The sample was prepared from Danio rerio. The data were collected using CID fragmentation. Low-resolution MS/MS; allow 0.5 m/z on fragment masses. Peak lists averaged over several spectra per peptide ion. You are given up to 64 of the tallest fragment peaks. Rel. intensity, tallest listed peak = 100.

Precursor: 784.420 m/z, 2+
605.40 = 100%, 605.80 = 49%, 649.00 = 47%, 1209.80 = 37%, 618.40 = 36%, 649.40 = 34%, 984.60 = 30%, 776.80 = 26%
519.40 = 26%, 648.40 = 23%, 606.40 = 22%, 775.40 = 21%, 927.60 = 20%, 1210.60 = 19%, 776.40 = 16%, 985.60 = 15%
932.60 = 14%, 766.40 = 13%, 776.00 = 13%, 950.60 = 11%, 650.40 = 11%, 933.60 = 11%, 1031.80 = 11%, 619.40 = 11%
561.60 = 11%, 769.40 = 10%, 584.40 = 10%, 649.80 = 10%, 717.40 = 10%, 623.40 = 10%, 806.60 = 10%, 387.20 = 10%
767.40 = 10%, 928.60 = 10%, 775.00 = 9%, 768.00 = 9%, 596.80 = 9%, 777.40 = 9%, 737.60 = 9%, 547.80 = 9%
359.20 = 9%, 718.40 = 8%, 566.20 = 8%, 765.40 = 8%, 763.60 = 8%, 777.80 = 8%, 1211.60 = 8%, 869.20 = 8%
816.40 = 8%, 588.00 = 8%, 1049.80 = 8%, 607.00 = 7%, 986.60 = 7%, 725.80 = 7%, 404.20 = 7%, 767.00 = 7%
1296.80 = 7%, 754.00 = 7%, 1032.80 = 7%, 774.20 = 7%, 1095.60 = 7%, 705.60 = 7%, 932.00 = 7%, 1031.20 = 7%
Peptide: GTISPQGPLVVDQEK
Confidence: secure
Mods: none
Calculated mass: 1566.8253 Da
Explained intensity: 49%
Bond coverage: 9 of 14
Taxon: Danio rerio
Ions assigned:
ion	m/z
b4	359.20
y3-NH3	387.20
y3	404.20
y4	519.40
b6	584.40
y11(2+)	605.40
y5	618.40
y5 M+1	619.40
b7-H2O	623.40
y12(2+)	649.00
y13(2+)	705.60
y6	717.40
p-H2O(2+)	775.40
y8	927.60
y8 M+1	928.60
b10-H2O	932.60
b10	950.60
y9	984.60
y9 M+1	985.60
b11	1049.80
y10-NH3	1095.60
y11	1209.80
y12	1296.80